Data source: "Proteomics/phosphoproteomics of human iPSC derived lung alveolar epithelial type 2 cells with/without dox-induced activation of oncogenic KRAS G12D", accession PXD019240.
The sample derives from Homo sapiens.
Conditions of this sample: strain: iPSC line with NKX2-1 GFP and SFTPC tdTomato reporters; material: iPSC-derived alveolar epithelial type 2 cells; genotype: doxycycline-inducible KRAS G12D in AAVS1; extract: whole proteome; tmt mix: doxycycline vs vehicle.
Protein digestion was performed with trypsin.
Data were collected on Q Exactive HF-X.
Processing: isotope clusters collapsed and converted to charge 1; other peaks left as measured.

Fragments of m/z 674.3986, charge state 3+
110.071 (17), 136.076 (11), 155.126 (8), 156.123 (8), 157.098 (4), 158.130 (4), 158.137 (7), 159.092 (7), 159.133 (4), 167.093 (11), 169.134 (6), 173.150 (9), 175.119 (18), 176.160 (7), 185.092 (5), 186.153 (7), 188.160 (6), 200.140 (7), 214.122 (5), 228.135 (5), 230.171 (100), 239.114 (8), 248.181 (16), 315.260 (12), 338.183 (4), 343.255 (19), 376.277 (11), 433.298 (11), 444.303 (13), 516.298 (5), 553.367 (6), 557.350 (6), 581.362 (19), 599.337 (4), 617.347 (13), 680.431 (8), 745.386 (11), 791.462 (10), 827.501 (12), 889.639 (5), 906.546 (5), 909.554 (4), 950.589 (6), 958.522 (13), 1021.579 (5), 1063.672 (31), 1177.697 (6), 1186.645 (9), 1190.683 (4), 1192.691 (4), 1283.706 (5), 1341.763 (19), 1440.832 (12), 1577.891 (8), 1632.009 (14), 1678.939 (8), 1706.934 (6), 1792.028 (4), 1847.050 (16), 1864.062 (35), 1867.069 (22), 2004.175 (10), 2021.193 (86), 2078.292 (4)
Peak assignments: {"immonium H": 110.071, "immonium Y": 136.076, "tag ion": 230.171, "a(1)": 315.260, "internal-THV": 338.183, "b(1)": 343.255, "y(1)": 376.277, "y(2)": 433.298, "b(2)": 444.303, "a(3)": 553.367, "b(3)": 581.362, "b(4)": 680.431, "y(4)": 950.589, "b(6)": 958.522, "y(5)": 1063.672, "y(7)": 1341.763, "y(8)": 1440.832, "y(9)": 1577.891, "y(10)": 1678.939, "precursor": 2021.193}
Call: [TMT6plex]-LTHVYDLC[Carbamidomethyl]K[TMT6plex]GK[TMT6plex]
ID confidence: 0.99
Other candidates: n/a
Modifications: a TMT 6/10/11-plex tag on the N-terminus, carbamidomethylation on C8, a TMT 6/10/11-plex tag on K9 and a TMT 6/10/11-plex tag on K11
Elemental formula: C83[13C]12H156N19[15N]3O23S
Intensity explained: 53%
Backbone bonds with an ion: 8 of 10
From protein: DNA-directed RNA polymerase II subunit RPB1 (POLR2A, P24928)
Position in protein: 141-151
Species: Homo sapiens
Residues the ladder does not order: Y5-D6, C8-K9